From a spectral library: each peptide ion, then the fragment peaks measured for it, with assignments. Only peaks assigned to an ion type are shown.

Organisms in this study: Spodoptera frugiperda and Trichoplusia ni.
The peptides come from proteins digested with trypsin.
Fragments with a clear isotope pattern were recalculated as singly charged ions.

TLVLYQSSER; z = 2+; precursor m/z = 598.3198
(112.087 m/z, 0.02) = Imm-R-NH3 / (136.076 m/z, 0.17) = Imm-Y / (158.092 m/z, 0.03) = y1-NH3 / (175.119 m/z, 0.17) = y1
(185.165 m/z, 0.11) = internal-LV-CO / (187.144 m/z, 1.00) = a2 / (197.129 m/z, 0.02) = b2-H2O / (198.088 m/z, 0.01) = internal-QS-H2O
(213.160 m/z, 0.07) = internal-LV / (215.139 m/z, 0.75) = b2 / (216.099 m/z, 0.02) = internal-QS / (217.080 m/z, 0.01) = internal-SE
(292.129 m/z, 0.04) = internal-YQ / (296.193 m/z, 0.03) = b3-H2O / (314.207 m/z, 0.16) = b3 / (374.167 m/z, 0.01) = y3-NH3
(391.194 m/z, 0.03) = y3 / (427.289 m/z, 0.01) = b4 / (461.198 m/z, 0.02) = y4-NH3 / (478.226 m/z, 0.11) = y4
(588.272 m/z, 0.02) = y5-H2O / (589.258 m/z, 0.05) = y5-NH3 / (606.284 m/z, 0.17) = y5 / (751.337 m/z, 0.01) = y6-H2O
(752.322 m/z, 0.03) = y6-NH3 / (769.347 m/z, 0.48) = y6 / (864.420 m/z, 0.02) = y7-H2O / (865.407 m/z, 0.03) = y7-NH3
(882.430 m/z, 0.57) = y7 / (963.483 m/z, 0.02) = y8-H2O / (981.499 m/z, 0.40) = y8
Estimated confidence: confident, 99%